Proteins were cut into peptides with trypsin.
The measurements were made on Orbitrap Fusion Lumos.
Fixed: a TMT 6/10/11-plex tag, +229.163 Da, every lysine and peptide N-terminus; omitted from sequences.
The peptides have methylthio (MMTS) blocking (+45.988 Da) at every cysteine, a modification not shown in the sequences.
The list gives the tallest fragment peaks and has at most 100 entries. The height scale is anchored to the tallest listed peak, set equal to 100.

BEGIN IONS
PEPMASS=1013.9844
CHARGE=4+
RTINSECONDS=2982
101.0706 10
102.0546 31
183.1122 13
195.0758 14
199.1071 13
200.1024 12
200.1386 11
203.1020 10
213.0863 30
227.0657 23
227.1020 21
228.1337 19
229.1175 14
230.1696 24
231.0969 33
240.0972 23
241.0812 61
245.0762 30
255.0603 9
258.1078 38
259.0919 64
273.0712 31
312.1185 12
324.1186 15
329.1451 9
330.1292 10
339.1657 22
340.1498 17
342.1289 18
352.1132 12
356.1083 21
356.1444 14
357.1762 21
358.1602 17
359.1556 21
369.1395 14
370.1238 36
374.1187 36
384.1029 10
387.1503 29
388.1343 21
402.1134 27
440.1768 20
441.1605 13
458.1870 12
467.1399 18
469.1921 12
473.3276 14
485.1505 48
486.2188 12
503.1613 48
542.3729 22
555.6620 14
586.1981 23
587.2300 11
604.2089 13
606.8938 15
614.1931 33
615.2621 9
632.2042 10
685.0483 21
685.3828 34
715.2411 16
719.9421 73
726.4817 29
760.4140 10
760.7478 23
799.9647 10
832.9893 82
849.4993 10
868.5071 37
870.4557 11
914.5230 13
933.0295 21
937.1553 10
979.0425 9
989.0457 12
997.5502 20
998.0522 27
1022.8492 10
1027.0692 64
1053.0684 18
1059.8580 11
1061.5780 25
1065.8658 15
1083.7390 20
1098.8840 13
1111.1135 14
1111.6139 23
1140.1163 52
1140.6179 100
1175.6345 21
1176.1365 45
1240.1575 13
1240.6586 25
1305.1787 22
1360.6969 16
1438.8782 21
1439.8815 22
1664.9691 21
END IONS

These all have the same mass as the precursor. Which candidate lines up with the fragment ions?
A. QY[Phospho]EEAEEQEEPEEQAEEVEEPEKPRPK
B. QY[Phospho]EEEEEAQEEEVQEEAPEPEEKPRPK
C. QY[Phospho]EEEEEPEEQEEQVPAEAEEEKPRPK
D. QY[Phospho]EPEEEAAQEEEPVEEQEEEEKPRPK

Best fit: B
Matched fragment ions of the b and y series: 8 for A, 17 for B, 5 for C and 5 for D.

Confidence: firm
Ions assigned: 101.0706 (imm Q), 102.0546 (imm E), 230.1696 (whole tag), 312.1185 (internal EEA-H2O), 329.1451 (internal EAQ), 330.1292 (internal EEA), 339.1657 (internal EVQ-H2O), 340.1498 (internal EEV-H2O), 356.1444 (internal EPE), 357.1762 (internal EVQ), 358.1602 (internal EEV), 369.1395 (internal QEE-H2O), 370.1238 (internal EEE-H2O), 387.1503 (internal QEE), 388.1343 (internal EEE), 458.1870 (internal EEAQ), 473.3276 (y2), 486.2188 (internal EEVQ), 542.3729 (y5++), 555.6620 (y10+++), 606.8938 (y6++), 719.9421 (y8++), 726.4817 (y4), 832.9893 (y10++), 868.5071 (y11++), 933.0295 (y12++), 989.0457 (y13-NH3++), 997.5502 (y13++), 998.0522 (y13++ M+1), 1053.0684 (y14-NH3++), 1061.5780 (y14++), 1083.7390 (y5), 1111.1135 (y15++), 1111.6139 (y15++ M+1), 1175.6345 (y16++), 1176.1365 (y16++ M+1), 1240.1575 (y17++), 1240.6586 (y17++ M+1), 1438.8782 (y8), 1439.8815 (y8 M+1), 1664.9691 (y10)